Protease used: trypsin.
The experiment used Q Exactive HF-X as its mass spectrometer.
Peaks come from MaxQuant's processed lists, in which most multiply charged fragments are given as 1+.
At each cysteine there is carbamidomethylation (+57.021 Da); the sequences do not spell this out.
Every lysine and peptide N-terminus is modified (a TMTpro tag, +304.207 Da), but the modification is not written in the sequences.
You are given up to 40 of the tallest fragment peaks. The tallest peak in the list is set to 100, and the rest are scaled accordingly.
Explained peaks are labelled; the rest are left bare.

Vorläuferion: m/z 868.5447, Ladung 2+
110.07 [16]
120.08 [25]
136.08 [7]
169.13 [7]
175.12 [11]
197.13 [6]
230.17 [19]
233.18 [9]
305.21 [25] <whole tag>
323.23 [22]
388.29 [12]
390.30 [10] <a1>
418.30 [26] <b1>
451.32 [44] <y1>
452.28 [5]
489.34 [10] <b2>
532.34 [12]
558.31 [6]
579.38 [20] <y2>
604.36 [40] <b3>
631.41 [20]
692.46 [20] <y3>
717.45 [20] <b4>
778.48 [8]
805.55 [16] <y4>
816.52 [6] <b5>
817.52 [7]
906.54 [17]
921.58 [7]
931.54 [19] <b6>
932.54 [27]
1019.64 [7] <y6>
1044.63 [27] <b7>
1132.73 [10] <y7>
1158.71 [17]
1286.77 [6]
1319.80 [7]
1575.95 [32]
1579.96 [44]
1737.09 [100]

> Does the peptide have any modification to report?
Negative.

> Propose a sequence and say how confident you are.
1. LADIVDIIQK (99%)

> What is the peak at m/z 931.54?
The ion b6 accounts for m/z 931.54: the first 6 residues (LADIVD), charge 1+.

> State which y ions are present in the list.
y1, y2, y3, y4, y6 and y7.

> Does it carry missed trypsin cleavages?
It has none.